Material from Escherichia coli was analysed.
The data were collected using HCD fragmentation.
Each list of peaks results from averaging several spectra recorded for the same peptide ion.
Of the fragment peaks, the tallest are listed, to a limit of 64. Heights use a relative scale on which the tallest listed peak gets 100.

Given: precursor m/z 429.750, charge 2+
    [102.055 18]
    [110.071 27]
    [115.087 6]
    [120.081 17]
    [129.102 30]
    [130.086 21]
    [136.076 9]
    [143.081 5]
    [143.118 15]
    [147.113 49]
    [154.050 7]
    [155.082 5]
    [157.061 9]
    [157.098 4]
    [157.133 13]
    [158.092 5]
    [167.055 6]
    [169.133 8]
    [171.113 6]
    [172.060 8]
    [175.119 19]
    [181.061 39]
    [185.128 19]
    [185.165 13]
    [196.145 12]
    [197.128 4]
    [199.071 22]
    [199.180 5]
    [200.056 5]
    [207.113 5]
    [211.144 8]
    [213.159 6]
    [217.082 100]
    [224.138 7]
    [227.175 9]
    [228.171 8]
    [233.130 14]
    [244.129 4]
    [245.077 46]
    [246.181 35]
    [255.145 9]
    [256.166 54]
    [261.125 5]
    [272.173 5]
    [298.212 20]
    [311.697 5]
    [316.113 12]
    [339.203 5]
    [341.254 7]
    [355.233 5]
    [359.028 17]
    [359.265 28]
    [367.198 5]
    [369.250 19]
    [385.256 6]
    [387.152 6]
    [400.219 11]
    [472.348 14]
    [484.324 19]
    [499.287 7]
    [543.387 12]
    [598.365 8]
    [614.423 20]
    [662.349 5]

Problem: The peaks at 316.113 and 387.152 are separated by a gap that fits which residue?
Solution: The interval measures 71.039 and matches alanine (A), residue mass 71.037.

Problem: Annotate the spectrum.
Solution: {"147.113": "y1", "246.181": "y2", "359.265": "y3", "472.348": "y4", "543.387": "y5", "614.423": "y6", "245.077": "b2", "316.113": "b3", "387.152": "b4", "129.102": "y1-H2O", "130.086": "y1-NH3", "228.171": "y2-H2O", "341.254": "y3-H2O", "217.082": "a2", "256.166": "internal-AAI", "298.212": "internal-AIL", "369.250": "internal-AAIL", "102.055": "immonium E"}

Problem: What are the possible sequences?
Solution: {"DEAAILVK": "99%"}

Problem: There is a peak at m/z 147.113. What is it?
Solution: Identity of m/z 147.113: y1 - the last residue (K), charge 1+.